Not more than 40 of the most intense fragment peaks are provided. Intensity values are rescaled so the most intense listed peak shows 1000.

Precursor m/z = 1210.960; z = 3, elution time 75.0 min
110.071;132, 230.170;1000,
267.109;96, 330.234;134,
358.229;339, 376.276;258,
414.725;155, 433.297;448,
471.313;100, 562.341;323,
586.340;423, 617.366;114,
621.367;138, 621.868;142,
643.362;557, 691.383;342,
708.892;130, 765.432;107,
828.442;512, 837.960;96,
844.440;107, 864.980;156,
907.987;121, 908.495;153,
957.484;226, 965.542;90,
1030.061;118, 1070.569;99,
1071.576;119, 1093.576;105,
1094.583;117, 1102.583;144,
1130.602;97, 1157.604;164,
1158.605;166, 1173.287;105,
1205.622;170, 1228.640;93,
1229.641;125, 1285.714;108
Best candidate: no reliable match
Measured neutral mass: 3629.858 Da

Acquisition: Derived from Mus musculus. Cleaved with trypsin. These spectra were measured on Orbitrap Fusion Lumos.